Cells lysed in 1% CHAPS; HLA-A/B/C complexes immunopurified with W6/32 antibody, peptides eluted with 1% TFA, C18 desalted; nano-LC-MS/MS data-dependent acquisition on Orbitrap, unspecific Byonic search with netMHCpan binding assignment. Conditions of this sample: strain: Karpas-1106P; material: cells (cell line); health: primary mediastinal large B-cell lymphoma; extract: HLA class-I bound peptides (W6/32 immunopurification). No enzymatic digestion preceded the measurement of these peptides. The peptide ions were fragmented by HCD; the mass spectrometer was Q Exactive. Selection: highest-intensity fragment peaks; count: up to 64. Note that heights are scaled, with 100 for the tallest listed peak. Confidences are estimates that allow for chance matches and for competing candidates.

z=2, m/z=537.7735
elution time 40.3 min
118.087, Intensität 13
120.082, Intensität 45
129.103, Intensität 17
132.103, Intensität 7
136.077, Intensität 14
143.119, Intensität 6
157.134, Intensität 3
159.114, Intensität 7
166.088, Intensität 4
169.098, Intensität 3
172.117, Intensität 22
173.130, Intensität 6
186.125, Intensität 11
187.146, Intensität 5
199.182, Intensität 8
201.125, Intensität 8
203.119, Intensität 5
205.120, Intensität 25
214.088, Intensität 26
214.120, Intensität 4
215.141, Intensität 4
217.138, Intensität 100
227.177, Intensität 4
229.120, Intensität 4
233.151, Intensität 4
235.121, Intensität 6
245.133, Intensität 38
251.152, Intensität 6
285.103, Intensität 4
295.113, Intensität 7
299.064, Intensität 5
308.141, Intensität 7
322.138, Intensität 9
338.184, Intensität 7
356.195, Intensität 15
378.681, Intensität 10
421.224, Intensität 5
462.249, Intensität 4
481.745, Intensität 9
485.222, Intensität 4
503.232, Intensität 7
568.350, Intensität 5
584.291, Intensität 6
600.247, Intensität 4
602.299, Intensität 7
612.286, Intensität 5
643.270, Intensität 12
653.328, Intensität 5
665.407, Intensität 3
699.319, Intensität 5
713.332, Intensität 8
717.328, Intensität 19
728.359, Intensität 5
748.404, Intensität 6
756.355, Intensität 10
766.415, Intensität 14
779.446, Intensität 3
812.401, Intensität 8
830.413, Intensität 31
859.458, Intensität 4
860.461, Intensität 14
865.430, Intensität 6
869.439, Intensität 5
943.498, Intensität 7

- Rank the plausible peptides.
  #1 MLLDVM[Oxidation]HTV (99%)

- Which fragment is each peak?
  y1: 118.087
y2-H2O: 201.125
a2: 217.138
b2: 245.133
y3-H2O: 338.184
y3: 356.195
y4-H2O: 485.222
y4: 503.232
y5-H2O: 584.291
y5: 602.299
y6-CH4SO: 653.328
y6-H2O: 699.319
y6: 717.328
y7-CH4SO: 766.415
y7-H2O: 812.401
y7: 830.413
y8: 943.498

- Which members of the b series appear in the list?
  b2.

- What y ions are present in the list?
  y1, y3, y4, y5, y6, y7 and y8.

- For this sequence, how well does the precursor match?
  theoretical_mz=537.7697; error=+7.0 ppm.

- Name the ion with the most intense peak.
  The ion a2 accounts for m/z 217.138: the first 2 residues (ML), charge 1+, minus CO.